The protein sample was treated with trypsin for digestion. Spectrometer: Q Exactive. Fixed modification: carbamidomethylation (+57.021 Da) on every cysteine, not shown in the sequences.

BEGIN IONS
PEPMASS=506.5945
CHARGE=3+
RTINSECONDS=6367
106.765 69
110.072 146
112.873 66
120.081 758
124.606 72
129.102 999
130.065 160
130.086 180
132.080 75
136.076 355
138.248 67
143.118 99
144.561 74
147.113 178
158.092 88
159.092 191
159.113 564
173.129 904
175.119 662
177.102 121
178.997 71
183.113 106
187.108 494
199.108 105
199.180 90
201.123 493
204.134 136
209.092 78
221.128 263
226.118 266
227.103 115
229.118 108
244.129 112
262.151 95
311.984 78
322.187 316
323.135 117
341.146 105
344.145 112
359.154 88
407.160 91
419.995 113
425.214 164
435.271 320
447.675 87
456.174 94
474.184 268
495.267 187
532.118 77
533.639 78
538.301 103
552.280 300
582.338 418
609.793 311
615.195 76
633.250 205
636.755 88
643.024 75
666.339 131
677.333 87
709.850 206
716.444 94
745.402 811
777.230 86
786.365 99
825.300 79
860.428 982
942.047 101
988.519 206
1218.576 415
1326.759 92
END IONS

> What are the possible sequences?
VSLDDKDYFLFR [99%]

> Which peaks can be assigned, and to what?
860.428,y6
173.129,internal-SL-CO
745.402,y5
120.081,immonium F
175.119,y1
159.113,a2
187.108,b2
201.123,internal-SL
582.338,y4
1218.576,y9
136.076,immonium Y
435.271,y3
322.187,y2
609.793,y9 2+
552.280,y8 2+
474.184,internal-DDKD
709.850,y11 2+
988.519,y7
666.339,y10 2+
244.129,internal-DK
344.145,internal-LDD
229.118,internal-LD
183.113,internal-SL-H2O
158.092,y1-NH3
359.154,internal-DDK

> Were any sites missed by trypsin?
Yes, 1; the enzyme did not cut after K6.

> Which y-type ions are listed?
y1, y2, y3, y4, y5, y6, y7, y8, y9, y10 and y11.